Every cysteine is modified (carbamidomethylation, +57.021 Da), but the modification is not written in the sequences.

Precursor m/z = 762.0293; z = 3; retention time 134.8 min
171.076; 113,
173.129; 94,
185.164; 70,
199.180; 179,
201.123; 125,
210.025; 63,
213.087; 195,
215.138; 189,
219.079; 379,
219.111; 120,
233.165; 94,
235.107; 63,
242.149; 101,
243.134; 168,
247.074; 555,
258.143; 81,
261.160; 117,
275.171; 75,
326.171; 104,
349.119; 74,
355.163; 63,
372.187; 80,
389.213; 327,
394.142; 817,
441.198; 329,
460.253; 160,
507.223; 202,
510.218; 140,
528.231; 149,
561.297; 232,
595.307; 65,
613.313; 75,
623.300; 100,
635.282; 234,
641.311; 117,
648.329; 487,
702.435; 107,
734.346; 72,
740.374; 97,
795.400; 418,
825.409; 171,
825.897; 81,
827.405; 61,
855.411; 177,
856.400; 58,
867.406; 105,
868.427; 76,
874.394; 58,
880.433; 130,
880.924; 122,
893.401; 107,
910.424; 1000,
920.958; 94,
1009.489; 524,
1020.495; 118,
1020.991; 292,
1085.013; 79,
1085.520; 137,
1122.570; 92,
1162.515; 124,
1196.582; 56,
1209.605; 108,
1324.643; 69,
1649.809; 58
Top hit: DMFLQPDLDSLVDFSTANQK (almost certain, 99%)
Modified residues: none | Formula: C100H154N24O35S | Matched intensity: 74% | Bond coverage: 16 of 19 | Source protein: Myb-binding protein 1A isoform X3 (Mybbp1a, A0A9J7GDD4) | Position in protein: 411-430 | Precursor neutral mass: 2283.066 Da | Residues whose order the peaks leave open: P6-L8, Q19-K20
Peak annotations: internal SL-CO 173.129 | internal SL 201.123 | internal PD 213.087 | a2 219.079 | internal FL-CO 233.165 | internal FS 235.107 | internal LQ 242.149 | b2 247.074 | y2-NH3 258.143 | internal FL 261.160 | y2 275.171 | internal PDL 326.171 | y3-NH3 372.187 | y3 389.213 | b3 394.142 | internal PDLD 441.198 | y4 460.253 | b4 507.223 | internal PDLDS 528.231 | y5 561.297 | b5 635.282 | internal PDLDSL 641.311 | y6 648.329 | y7 795.400 | y15²⁺ 825.409 | y16-H2O²⁺ 880.433 | y16-NH3²⁺ 880.924 | y8-NH3 893.401 | y8 910.424 | y9 1009.489 | y19²⁺ 1085.013 | y19²⁺ M+1 1085.520 | y10 1122.570 | b10 1162.515 | y11 1209.605 | y12 1324.643 | y15 1649.809

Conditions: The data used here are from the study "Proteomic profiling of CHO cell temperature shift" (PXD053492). Sample species: Cricetulus griseus. Experimental condition: strain: CHO-K1 (monoclonal antibody producing); material: cells; medium: SFM-II; treatment: 37 °C (no shift). Protein digestion was performed with trypsin. Data were collected with HCD fragmentation on Orbitrap Eclipse.